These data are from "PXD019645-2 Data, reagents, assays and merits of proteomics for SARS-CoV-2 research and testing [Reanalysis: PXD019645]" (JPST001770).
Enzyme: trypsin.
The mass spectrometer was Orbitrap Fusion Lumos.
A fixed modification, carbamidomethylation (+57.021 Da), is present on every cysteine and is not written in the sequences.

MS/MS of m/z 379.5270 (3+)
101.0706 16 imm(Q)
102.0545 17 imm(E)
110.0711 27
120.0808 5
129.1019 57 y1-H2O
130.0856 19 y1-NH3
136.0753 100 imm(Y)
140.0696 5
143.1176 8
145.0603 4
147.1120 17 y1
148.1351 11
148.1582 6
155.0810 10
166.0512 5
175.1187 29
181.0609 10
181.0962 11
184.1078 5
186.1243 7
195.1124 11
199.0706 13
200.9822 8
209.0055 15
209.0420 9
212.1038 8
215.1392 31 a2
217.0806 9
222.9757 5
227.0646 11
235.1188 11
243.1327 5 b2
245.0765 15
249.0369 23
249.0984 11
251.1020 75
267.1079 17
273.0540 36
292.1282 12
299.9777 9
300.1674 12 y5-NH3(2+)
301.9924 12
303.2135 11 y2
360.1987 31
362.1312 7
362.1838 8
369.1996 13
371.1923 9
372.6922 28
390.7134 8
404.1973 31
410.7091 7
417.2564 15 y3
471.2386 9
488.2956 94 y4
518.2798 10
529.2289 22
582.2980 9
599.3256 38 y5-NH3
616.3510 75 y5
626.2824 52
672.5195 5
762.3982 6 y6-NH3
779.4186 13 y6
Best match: LEDYQANRK
Match confidence: 99%
Elemental formula: C48H77N15O17 | Precursor error: -2.6 ppm | Backbone bonds with an ion: 7 of 8 | Measured neutral mass: 1135.559 Da | Order taken from the database: L1-E2